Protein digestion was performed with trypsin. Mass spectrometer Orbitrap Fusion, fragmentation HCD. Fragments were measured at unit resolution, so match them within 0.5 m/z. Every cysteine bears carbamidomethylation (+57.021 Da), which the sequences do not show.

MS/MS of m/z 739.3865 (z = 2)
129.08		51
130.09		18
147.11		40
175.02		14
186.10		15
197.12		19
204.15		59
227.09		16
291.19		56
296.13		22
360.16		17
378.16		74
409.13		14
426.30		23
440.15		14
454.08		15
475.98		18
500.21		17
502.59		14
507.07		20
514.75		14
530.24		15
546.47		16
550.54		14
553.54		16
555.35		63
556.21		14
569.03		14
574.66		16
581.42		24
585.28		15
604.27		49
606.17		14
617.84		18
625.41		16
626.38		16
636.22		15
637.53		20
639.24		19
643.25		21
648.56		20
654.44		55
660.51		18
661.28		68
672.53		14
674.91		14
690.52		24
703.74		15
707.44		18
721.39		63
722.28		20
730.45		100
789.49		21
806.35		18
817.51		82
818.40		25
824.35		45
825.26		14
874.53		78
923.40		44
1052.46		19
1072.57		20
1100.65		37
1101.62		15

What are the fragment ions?
129.08: y1-H2O | 147.11: y1 | 186.10: y2-H2O or a2 | 197.12: b2-NH3 | 204.15: y2 | 291.19: y3 | 296.13: b3-NH3 | 360.16: y4-H2O | 378.16: y4 | 426.30: b4 | 555.35: b5 | 556.21: b5 M+1 | 604.27: y6 | 654.44: b6 | 661.28: y7 | 730.45: prec-H2O^2+ | 789.49: a7 | 806.35: y8-H2O | 817.51: b7 | 818.40: b7 M+1 | 824.35: y8 | 825.26: y8 M+1 | 874.53: b8 | 923.40: y9 | 1052.46: y10 | 1072.57: a10 | 1100.65: b10 | 1101.62: b10 M+1

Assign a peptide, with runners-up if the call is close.
GRVIEVYGPESSGK
Posterior probability: 0.99
Also possible: none

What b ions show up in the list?
b4, b5, b6, b7, b8 and b10.

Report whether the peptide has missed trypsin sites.
After R2; 1 in total.

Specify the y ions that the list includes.
y1, y2, y3, y4, y6, y7, y8, y9 and y10.